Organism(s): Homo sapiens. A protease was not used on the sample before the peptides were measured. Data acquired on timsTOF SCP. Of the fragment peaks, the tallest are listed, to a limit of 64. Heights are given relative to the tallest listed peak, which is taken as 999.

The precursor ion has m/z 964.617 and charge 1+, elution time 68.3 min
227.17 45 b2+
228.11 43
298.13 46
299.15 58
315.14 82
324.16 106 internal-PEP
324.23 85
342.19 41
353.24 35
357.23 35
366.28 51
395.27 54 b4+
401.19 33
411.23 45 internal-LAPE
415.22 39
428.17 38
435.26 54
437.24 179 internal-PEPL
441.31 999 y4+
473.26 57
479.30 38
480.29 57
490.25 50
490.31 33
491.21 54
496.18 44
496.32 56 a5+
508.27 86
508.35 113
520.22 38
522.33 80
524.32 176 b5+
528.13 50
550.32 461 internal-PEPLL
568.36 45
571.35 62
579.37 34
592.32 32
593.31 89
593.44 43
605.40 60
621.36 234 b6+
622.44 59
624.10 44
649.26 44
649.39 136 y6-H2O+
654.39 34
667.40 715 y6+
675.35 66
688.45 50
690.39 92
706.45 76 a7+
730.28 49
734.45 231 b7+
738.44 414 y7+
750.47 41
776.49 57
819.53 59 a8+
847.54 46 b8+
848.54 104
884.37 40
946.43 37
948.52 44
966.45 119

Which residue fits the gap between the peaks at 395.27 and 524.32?
Delta = 129.05; match: glutamate (E) (residue mass 129.04).

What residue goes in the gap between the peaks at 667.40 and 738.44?
The spacing comes out at 71.04. That corresponds to alanine (A), residue mass 71.04.

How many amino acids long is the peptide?
9 residues.

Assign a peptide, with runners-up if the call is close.
LLAPEPLLV
Chance of being right: 99%

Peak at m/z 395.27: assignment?
The peak at m/z 395.27 is the ion b4+, which here means the first 4 residues (LLAP), charge 1+.

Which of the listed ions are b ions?
b2, b4, b5, b6, b7 and b8.

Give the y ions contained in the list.
y4, y6 and y7.